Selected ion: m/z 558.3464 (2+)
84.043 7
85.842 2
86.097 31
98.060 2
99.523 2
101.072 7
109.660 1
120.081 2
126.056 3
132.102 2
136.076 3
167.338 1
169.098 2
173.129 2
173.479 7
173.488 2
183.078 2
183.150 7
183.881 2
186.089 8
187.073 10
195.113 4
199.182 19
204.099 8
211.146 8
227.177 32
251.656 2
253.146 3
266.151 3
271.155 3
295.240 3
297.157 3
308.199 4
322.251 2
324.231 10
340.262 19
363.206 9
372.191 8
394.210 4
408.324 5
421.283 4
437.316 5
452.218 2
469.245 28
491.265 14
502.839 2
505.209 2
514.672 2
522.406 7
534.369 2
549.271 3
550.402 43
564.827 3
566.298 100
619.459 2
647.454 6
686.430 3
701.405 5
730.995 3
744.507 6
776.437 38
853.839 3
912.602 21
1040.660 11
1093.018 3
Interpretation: LLLPLPPPAQG
How sure: 99%
PTMs: none
Calculated mass: 1114.6750 Da
Error: +2.9 ppm
Backbone bonds with an ion: 8 of 10
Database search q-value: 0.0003
Taxon: Homo sapiens
Measured neutral mass: 1114.678 Da
Order taken from the database: P8-A9
Peak assignments: Imm-L/I 86.10; Imm-Q 101.07; int(PA) 169.10; int(LP-CO) 183.15; y2-H2O 186.09; y2-NH3 187.07; int(PP) 195.11; a2 199.18; y2 204.10; int(LP) 211.15; b2 227.18; int(PPA) 266.15; int(PAQ) 297.16; int(PLP) 308.20; b3-H2O 322.25; int(LLP) 324.23; b3 340.26; int(PPPA) 363.21; y4 372.19; int(PPAQ) 394.21; int(LPLP) 421.28; b4 437.32; y5-NH3 452.22; y5 469.25; int(PPPAQ) 491.27; a5 522.41; y6-NH3 549.27; b5 550.40; y6 566.30; a6 619.46; b6 647.45; b7 744.51; y8 776.44; b9 912.60; b10 1040.66

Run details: Source species: Homo sapiens. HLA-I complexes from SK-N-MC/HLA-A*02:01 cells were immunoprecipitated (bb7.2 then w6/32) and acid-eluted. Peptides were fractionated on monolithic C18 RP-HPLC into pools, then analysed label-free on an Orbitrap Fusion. Recorded for this sample: run type: fraction series; strain: SK-N-MC expressing HLA-A*02:01; material: cells; health: Ewing sarcoma; treatment: untreated; extract: HLA class I peptides (bb7.2 immunoprecipitation); fraction: 7. Enzyme field: none; sample not digested. The measurements were made on Orbitrap Fusion.